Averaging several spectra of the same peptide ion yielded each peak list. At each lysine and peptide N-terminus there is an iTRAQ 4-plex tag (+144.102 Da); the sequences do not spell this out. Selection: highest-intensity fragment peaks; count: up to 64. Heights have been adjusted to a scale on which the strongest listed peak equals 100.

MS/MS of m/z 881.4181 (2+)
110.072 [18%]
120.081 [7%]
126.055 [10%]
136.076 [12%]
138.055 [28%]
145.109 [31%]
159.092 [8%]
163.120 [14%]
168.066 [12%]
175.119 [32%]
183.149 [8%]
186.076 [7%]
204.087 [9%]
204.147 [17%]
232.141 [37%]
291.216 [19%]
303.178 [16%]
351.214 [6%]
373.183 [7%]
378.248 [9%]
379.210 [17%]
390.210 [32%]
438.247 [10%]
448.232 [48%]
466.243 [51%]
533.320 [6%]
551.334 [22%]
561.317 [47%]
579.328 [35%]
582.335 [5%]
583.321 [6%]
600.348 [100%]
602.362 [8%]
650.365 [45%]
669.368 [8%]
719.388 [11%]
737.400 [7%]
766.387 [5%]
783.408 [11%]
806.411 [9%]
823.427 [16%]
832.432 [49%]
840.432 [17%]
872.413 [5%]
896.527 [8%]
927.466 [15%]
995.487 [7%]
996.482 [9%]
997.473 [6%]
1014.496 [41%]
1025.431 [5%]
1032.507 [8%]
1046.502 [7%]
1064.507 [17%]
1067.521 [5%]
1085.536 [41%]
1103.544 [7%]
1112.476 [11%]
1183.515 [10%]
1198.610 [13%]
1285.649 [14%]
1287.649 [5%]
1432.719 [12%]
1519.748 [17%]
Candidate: SFSLASSGNS[Phospho]PISQR
Confidence: 0.99
Modified residues: phosphorylation on S10
Chemical formula: C68[13C]3H117N21[15N]O28P
Bond coverage: 11 of 14
From protein: Oxysterol-binding protein-related protein 11 (Osbpl11, Q8CI95)
Annotated peaks: {"imm F": 120.08, "whole tag": 145.11, "y1": 175.12, "a1": 204.15, "b1": 232.14, "y2": 303.18, "a2": 351.21, "y3-NH3": 373.18, "b2": 379.21, "y3": 390.21, "a3": 438.25, "b3-H2O": 448.23, "b3": 466.24, "a4": 551.33, "b4-H2O": 561.32, "b4": 579.33, "y5-H2O": 582.34, "y5-NH3": 583.32, "y5": 600.35, "b5": 650.37, "y6-H3PO4": 669.37, "b6-H2O": 719.39, "b6": 737.40, "y7-H3PO4": 783.41, "b7-H2O": 806.41, "precursor-H3PO4++": 832.43, "y8-H3PO4": 840.43, "precursor-H2O++": 872.41, "y9-H3PO4": 927.47, "b9": 995.49, "y10-H3PO4": 1014.50, "b10-H3PO4": 1064.51, "y11-H3PO4": 1085.54, "y10": 1112.48, "y11": 1183.52, "y12-H3PO4": 1198.61, "y13-H3PO4": 1285.65, "y14-H3PO4": 1432.72}

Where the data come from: In terms of species, the sample is from Mus musculus. MS/MS fragmentation: HCD.